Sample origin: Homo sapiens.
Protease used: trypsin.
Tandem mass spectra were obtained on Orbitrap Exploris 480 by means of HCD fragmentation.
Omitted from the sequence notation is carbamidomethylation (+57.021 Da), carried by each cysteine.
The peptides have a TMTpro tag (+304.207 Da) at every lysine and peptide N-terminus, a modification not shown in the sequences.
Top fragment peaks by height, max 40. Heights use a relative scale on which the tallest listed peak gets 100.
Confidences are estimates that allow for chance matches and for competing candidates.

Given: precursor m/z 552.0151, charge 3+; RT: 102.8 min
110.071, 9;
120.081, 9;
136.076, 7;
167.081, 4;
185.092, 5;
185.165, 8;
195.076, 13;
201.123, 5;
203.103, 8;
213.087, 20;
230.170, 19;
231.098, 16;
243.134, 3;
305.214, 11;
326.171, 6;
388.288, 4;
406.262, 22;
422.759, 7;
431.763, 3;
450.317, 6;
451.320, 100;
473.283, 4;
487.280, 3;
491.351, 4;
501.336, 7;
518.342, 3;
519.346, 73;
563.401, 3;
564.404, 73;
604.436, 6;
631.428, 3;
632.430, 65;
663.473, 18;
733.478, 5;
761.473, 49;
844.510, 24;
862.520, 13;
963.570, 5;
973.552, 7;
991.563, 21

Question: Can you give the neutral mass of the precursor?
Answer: It is 1653.023 Da, since (m/z − 1.00728) × 3 gives that value.

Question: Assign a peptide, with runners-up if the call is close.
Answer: TLLETEVIK (prob. 0.99)

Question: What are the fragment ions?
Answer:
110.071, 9 ?;
120.081, 9 ?;
136.076, 7 ?;
167.081, 4 ?;
185.092, 5 ?;
185.165, 8 ?;
195.076, 13 ?;
201.123, 5 ?;
203.103, 8 int(ET-28);
213.087, 20 int(ET-18);
230.170, 19 ?;
231.098, 16 int(ET);
243.134, 3 int(LE);
305.214, 11 whole tag;
326.171, 6 ?;
388.288, 4 ?;
406.262, 22 b1;
422.759, 7 ?;
431.763, 3 ?;
450.317, 6 ?;
451.320, 100 y1;
473.283, 4 ?;
487.280, 3 ?;
491.351, 4 a2;
501.336, 7 b2-18;
518.342, 3 ?;
519.346, 73 b2;
563.401, 3 ?;
564.404, 73 y2;
604.436, 6 a3;
631.428, 3 ?;
632.430, 65 b3;
663.473, 18 y3;
733.478, 5 a4;
761.473, 49 b4;
844.510, 24 b5-18;
862.520, 13 b5;
963.570, 5 a6;
973.552, 7 b6-18;
991.563, 21 b6